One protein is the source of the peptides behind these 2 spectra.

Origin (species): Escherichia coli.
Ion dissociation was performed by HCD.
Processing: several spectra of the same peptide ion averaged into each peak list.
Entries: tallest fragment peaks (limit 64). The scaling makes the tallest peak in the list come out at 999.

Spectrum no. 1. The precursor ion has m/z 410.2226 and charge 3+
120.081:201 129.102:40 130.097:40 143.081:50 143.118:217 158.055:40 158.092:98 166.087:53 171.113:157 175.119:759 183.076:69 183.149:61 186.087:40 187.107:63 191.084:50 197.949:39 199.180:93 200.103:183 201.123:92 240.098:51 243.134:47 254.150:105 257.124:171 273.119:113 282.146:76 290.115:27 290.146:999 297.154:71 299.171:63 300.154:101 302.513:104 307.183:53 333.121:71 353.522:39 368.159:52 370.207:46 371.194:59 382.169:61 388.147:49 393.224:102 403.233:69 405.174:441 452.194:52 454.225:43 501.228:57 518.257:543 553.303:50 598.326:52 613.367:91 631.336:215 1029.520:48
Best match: AQGIEVLLDDR
Certainty: very strong
Other possibilities: n/a
Fragment assignments:
120.081 201 ?
129.102 40 ?
130.097 40 ?
143.081 50 ?
143.118 217 internal-GI-CO
158.055 40 ?
158.092 98 y1-NH3
166.087 53 ?
171.113 157 internal-GI
175.119 759 y1
183.076 69 b2-NH3
183.149 61 ?
186.087 40 internal-QG
187.107 63 ?
191.084 50 ?
197.949 39 ?
199.180 93 ?
200.103 183 b2
201.123 92 ?
240.098 51 b3-NH3
243.134 47 internal-IE
254.150 105 ?
257.124 171 b3
273.119 113 y2-NH3
282.146 76 internal-GIE-H2O
290.115 27 ?
290.146 999 y2
297.154 71 ?
299.171 63 internal-QGI
300.154 101 internal-GIE
302.513 104 ?
307.183 53 ?
333.121 71 ?
353.522 39 ?
368.159 52 ?
370.207 46 b4
371.194 59 ?
382.169 61 ?
388.147 49 y3-NH3
393.224 102 ?
403.233 69 ?
405.174 441 y3
452.194 52 ?
454.225 43 ?
501.228 57 y4-NH3
518.257 543 y4
553.303 50 ?
598.326 52 b6
613.367 91 ?
631.336 215 y5
1029.520 48 ?

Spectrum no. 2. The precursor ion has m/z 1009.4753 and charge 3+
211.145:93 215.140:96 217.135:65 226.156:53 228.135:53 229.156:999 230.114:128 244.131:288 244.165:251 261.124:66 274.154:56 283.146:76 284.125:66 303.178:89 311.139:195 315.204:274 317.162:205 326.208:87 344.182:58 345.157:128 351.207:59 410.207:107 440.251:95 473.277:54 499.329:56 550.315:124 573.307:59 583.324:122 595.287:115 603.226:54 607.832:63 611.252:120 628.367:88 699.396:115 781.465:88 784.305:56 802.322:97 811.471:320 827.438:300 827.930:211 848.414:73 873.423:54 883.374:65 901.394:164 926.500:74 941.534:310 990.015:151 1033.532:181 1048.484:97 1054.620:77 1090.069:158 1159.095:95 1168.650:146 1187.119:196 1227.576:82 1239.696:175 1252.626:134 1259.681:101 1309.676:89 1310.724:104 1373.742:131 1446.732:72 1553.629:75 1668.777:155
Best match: AQSGEDDVVFSDTSDYAANIELAEAIAPK
Certainty: very strong
Other possibilities: n/a
Fragment assignments:
211.145 93 ?
215.140 96 ?
217.135 65 ?
226.156 53 y2-H2O
228.135 53 ?
229.156 999 ?
230.114 128 ?
244.131 288 ?
244.165 251 y2
261.124 66 ?
274.154 56 ?
283.146 76 ?
284.125 66 ?
303.178 89 ?
311.139 195 ?
315.204 274 y3
317.162 205 ?
326.208 87 ?
344.182 58 ?
345.157 128 ?
351.207 59 ?
410.207 107 ?
440.251 95 ?
473.277 54 ?
499.329 56 y5
550.315 124 ?
573.307 59 ?
583.324 122 ?
595.287 115 ?
603.226 54 ?
607.832 63 ?
611.252 120 ?
628.367 88 y6
699.396 115 y7
781.465 88 ?
784.305 56 b8-H2O
802.322 97 b8
811.471 320 ?
827.438 300 ?
827.930 211 ?
848.414 73 ?
873.423 54 ?
883.374 65 b9-H2O
901.394 164 b9
926.500 74 ?
941.534 310 y9
990.015 151 ?
1033.532 181 ?
1048.484 97 ?
1054.620 77 y10
1090.069 158 ?
1159.095 95 ?
1168.650 146 y11
1187.119 196 ?
1227.576 82 ?
1239.696 175 y12
1252.626 134 ?
1259.681 101 ?
1309.676 89 ?
1310.724 104 y13
1373.742 131 ?
1446.732 72 ?
1553.629 75 b15
1668.777 155 ?

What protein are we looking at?
Proline--tRNA ligase (proS, P16659).

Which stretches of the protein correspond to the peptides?
AQSGEDDVVFSDTSDYAANIELAEAIAPK (214-242), AQGIEVLLDDR (502-512).

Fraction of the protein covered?
7% of the sequence (40 out of 572 residues).